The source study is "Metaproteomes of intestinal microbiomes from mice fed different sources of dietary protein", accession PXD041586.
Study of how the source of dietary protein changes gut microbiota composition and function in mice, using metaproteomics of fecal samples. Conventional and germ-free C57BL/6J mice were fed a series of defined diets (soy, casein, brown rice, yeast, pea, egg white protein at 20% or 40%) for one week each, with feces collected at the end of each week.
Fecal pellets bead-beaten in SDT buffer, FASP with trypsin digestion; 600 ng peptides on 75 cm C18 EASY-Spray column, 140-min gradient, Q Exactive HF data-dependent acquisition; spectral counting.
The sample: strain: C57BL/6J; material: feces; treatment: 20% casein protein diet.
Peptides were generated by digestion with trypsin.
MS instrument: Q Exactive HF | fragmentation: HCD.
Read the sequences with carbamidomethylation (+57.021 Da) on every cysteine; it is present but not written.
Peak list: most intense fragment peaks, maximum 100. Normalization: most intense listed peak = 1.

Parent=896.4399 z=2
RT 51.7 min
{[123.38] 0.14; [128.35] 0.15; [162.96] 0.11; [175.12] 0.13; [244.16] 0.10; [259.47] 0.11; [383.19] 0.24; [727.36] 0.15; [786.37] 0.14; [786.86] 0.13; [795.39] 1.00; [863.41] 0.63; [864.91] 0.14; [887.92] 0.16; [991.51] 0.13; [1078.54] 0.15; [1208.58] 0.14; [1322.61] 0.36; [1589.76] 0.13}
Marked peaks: 175.12 -> y1, 863.41 -> y6, 991.51 -> y7, 1078.54 -> y8, 1322.61 -> y10, 1589.76 -> y13, 795.39 -> y13 2+, 887.92 -> parent-NH3 2+, 383.19 -> internal PAVD
Best candidate: TTPAVDESKPWNQYR [highly likely, 90%]
Mods: none | Elemental formula: C79H118N22O26 | Theoretical neutral mass: 1790.8588 Da | Mass error: +3.6 ppm | Bond coverage: 6 of 14 | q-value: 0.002 | Neutral mass: 1790.865 Da | Cleavage: one end was not made by the enzyme